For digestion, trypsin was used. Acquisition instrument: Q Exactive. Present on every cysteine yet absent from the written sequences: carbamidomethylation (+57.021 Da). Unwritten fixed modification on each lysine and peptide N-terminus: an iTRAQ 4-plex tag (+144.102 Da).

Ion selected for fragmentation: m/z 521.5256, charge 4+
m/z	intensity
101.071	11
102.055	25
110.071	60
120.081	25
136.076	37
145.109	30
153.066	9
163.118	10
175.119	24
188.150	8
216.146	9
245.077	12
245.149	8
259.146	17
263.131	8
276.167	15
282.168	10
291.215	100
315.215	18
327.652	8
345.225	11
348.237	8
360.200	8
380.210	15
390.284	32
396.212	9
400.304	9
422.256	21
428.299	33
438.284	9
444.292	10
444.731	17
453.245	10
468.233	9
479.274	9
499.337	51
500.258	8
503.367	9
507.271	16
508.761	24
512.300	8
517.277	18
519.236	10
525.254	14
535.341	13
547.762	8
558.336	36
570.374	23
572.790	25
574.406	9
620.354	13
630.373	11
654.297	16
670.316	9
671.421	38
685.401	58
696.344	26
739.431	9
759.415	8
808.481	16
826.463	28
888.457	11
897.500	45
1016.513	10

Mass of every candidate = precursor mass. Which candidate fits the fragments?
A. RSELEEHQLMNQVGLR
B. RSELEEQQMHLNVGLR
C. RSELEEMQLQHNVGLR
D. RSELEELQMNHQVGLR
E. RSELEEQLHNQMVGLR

Option: B; peptide: RSELEEQQMHLNVGLR.

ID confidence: 0.99
Ions assigned: [(175.12, "y1"), (345.23, "y3"), (444.29, "y4"), (558.34, "y5"), (671.42, "y6"), (808.48, "y7"), (259.15, "b3++"), (630.37, "b4"), (759.42, "b5"), (380.21, "b5++"), (888.46, "b6"), (444.73, "b6++"), (1016.51, "b7"), (508.76, "b7++"), (572.79, "b8++"), (500.26, "b3-NH3"), (101.07, "immonium Q"), (102.06, "immonium E"), (110.07, "immonium H"), (145.11, "tag ion")]